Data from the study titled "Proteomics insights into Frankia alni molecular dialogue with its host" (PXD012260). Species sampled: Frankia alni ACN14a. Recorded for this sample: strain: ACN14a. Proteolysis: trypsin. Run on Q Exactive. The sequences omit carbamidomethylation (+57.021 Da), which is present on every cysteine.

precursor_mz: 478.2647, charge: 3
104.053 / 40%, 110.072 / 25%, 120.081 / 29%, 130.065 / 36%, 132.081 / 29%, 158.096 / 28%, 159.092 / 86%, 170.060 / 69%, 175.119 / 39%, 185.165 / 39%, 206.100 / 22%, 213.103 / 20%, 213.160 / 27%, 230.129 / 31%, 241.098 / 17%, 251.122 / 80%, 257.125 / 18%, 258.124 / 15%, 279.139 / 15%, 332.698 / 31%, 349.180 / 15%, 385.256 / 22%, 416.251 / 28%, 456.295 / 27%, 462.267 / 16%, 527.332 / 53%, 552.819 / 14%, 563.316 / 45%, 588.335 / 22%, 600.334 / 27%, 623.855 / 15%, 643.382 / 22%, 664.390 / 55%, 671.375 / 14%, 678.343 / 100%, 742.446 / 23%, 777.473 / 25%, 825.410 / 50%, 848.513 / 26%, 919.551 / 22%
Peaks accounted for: y1 +R 175.119 | y3 +PL 385.256 | y4 +A 456.295 | y5 +A 527.332 | y6 +H 664.390 | y6++ 332.698 | y7 +L 777.473 | y8 +A 848.513 | y9 +A 919.551 | y11++ +GQ 552.819 | y12++ +A 588.335 | y13++ +A 623.855 | b2 +WA 258.124 | y8-NH3++ 416.251 | a2 230.129 | internal AGQ 257.125 | imm. H 110.072 | imm. W 159.092
Peptide call: WAAGQAALHAAPLR (high, 99%)
Chemical formula: C65H101N21O16 | Calculated monoisotopic mass: 1431.7735 Da | Share of listed intensity explained: 42% | Cleavages seen: 11 of 13 | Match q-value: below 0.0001 | Protein's organism: Frankia alni